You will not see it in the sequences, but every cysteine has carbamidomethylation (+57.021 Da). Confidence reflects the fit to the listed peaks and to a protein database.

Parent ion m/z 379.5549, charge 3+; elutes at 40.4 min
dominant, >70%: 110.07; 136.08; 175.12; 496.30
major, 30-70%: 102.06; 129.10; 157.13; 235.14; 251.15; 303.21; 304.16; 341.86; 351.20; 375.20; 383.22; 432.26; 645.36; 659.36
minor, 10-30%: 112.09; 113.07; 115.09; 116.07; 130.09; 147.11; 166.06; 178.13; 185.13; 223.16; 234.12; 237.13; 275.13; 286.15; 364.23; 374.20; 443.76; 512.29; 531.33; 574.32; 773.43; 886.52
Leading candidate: LHLQNVEKR (confidence 0.99)
Molecular formula: C49H85N17O14
Matched intensity: 44%
Protein match: Mitochondrial inner membrane i-AAA protease supercomplex subunit MGR1 (MGR1, P25573)
Location: 312-320
Organism: Saccharomyces cerevisiae
Neutral mass: 1135.643 Da
Order taken from the database: none
Ions assigned: 102.06 imm. E, 110.07 imm. H, 112.09 imm. R-NH3, 175.12 y1, 223.16 a2, 251.15 b2, 303.21 y2, 341.86 y8+++, 364.23 b3, 432.26 y3, 443.76 y7++, 512.29 y8++, 531.33 y4, 645.36 y5, 773.43 y6, 886.52 y7

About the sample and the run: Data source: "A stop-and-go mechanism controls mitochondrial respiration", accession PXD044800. The sample originates from Saccharomyces cerevisiae. Experimental condition: material: mitochondria. For digestion, trypsin was used. Which instrument? Orbitrap Exploris 480.